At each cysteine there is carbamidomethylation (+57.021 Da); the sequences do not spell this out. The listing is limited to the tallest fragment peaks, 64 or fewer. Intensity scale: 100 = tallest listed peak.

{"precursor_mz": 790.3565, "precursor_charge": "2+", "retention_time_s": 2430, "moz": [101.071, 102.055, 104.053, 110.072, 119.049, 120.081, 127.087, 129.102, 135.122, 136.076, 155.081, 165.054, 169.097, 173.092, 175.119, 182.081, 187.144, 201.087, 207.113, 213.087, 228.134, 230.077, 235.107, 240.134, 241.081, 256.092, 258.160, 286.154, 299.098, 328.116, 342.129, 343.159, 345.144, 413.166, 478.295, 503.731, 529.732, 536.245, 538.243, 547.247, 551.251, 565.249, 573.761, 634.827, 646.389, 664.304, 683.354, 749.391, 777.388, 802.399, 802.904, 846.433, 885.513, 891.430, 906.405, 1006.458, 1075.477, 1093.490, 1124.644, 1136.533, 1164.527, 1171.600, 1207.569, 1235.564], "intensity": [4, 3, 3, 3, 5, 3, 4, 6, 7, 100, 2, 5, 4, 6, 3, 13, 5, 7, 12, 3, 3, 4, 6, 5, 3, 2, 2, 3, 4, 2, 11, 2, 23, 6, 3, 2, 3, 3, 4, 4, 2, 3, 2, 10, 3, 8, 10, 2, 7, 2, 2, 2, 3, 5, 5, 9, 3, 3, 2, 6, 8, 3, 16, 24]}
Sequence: SREYQLNDSAAYY (99%)
Mods: none; Calculated mass: 1578.6951 Da; Matched intensity: 64%; Bonds covered: 9 of 12; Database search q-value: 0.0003; Observed mass: 1578.698 Da; Cleavage: one end was not made by the enzyme
Matched peaks: 182.081 is y1, 345.144 is y2, 536.245 is b4, 664.304 is b5, 777.388 is b6, 891.430 is b7, 1006.458 is b8, 503.731 is b8(2+), 1093.490 is b9, 547.247 is b9(2+), 1164.527 is b10, 1235.564 is b11, 1075.477 is b9-18, 538.243 is b9-18(2+), 573.761 is b10-18(2+), 749.391 is a6, 1136.533 is a10, 1207.569 is a11, 207.113 is internal AY-28, 228.134 is internal LN, 230.077 is internal ND, 235.107 is internal AY, 343.159 is internal LND, 101.071 is imm Q, 102.055 is imm E, 136.076 is imm Y

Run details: The sample was obtained from Mus musculus. Sample conditions: treatment: pulsed SILAC heavy lysine diet. Protease used: trypsin. Acquired with HCD fragmentation.